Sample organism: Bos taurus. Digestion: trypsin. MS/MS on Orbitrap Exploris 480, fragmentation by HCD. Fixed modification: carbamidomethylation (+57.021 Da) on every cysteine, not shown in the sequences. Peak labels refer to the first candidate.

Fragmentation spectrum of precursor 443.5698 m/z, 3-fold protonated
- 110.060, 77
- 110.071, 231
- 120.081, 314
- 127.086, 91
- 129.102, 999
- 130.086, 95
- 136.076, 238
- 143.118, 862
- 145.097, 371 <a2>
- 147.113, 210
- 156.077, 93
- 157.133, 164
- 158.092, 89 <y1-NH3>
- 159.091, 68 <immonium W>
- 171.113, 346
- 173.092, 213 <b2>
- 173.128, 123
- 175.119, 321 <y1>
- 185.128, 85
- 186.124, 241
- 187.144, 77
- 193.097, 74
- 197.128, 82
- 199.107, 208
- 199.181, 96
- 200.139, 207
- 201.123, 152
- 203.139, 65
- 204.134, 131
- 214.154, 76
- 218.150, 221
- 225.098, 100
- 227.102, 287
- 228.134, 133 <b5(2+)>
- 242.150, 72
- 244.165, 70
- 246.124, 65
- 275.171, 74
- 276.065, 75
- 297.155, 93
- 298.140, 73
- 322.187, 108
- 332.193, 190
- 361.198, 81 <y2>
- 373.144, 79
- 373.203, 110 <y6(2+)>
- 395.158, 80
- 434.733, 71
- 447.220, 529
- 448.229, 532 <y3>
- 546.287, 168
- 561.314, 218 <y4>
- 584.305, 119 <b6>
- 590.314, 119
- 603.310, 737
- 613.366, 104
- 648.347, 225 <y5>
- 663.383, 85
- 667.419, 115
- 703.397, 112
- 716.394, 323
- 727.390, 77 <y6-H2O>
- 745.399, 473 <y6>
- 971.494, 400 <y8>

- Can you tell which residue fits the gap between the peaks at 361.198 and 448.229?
  The difference is 87.031, which corresponds to serine (S), residue mass 87.032.

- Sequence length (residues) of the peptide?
  Number of residues: 12.

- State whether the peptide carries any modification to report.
  None.

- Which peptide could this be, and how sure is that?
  {"ATGKPEPSISWR": 0.99}